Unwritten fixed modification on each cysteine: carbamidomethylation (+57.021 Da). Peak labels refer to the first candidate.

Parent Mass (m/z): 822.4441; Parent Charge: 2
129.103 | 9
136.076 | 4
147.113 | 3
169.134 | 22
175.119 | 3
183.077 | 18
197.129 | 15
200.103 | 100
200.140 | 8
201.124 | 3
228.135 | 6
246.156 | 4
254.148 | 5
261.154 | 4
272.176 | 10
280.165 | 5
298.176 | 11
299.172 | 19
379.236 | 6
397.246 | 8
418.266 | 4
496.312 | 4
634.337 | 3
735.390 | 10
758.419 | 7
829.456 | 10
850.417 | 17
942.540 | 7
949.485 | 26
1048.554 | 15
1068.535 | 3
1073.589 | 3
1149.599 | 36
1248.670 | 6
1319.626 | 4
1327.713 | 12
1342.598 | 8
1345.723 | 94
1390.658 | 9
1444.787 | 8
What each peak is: y1-H2O at 129.103, y1 at 147.113, int(VP-CO) at 169.134, b2-NH3 at 183.077, int(VP) at 197.129, b2 at 200.103, int(QV-CO) at 200.140, int(VT) at 201.124, int(QV) at 228.135, int(PVT-H2O) at 280.165, int(PVT) at 298.176, b3 at 299.172, int(VPVT) at 397.246, y4 at 418.266, int(PVTVV) at 496.312, y6 at 634.337, y7 at 735.390, y8 at 850.417, y9 at 949.485, y10 at 1048.554, y11 at 1149.599, y12 at 1248.670, y13-H2O at 1327.713, y13 at 1345.723, y14 at 1444.787
Candidates, best first:
1) AQVPVTVVDTSEASLK: confident
Modifications: none
Theoretical neutral mass: 1642.8778 Da
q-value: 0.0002

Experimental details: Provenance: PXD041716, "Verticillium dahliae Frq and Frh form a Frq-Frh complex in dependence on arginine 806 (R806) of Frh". Material from Verticillium dahliae JR2 was analysed. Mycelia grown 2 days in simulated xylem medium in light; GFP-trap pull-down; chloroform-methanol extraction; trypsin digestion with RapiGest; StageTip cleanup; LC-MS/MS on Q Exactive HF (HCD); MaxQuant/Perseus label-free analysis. The digesting enzyme was trypsin. Instrument | Q Exactive HF. These are deconvoluted peaks, so an ion of higher charge, the precursor included, can appear at its 1+ m/z.